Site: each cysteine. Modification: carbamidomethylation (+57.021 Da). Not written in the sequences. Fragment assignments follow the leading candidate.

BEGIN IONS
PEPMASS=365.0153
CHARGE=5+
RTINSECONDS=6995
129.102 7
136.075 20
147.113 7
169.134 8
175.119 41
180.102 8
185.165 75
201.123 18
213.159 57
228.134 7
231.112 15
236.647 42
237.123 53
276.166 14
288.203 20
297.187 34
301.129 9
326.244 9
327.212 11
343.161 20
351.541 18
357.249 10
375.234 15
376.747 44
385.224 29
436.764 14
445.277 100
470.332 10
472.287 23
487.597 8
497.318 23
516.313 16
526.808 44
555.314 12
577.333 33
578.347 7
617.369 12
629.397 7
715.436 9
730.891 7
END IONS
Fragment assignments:
m/z 175.12: y1
m/z 497.32: y4
m/z 327.21: y5 2+
m/z 376.75: y6 2+
m/z 445.28: y7 2+
m/z 297.19: y7 3+
m/z 526.81: y8 2+
m/z 351.54: y8 3+
m/z 577.33: y9 2+
m/z 385.22: y9 3+
m/z 213.16: b2
m/z 326.24: b3
m/z 555.31: b5
m/z 436.76: y7-NH3 2+
m/z 185.17: a2
m/z 228.13: internal IN
m/z 301.13: internal YH
m/z 343.16: internal IND
m/z 136.08: imm Y
Best candidate: LVINDLTYHVRPPKR
Match confidence: 0.99
Alternatives: none found
Mods: none; Species: Homo sapiens; Observed mass: 1820.040 Da

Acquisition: Sample: Homo sapiens. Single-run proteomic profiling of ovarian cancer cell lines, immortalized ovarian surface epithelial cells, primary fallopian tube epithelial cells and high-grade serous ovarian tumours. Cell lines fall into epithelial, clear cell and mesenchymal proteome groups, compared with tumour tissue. Sample details: material: high-grade serous ovarian tumour tissue; clinical group: high-grade serous ovarian cancer. The protein sample was treated with trypsin for digestion. The data were collected using HCD fragmentation.